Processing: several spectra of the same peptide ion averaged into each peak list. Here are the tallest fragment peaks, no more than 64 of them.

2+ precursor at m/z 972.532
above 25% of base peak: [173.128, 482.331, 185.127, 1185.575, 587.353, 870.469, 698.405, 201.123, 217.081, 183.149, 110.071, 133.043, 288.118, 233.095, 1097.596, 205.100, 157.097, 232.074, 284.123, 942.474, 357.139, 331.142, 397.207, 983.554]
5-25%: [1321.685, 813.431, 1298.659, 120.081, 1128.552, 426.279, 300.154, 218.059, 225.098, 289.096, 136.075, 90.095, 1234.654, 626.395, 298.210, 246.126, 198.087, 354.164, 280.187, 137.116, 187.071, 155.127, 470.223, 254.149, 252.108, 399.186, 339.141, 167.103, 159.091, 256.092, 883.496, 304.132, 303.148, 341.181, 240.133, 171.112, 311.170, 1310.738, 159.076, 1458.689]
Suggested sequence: ADLPLLSHNLPADFAALR[Label:13C(6)15N(4)], probability 99%
Modifications: a heavy SILAC label on R18
Monoisotopic mass: 1943.0504 Da
Share of listed intensity explained: 30%
Bonds covered: 11 of 17
Fragment assignments:
110.071 → immonium H
120.081 → immonium F
159.076 → a2
185.127 → y1
187.071 → b2
284.123 → int PAD
298.210 → y2
300.154 → b3
339.141 → int SHN
397.207 → b4
587.353 → y5
870.469 → y8
983.554 → y9
1097.596 → y10
1234.654 → y11
1321.685 → y12

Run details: organism=Escherichia coli. The fragmentation method was HCD.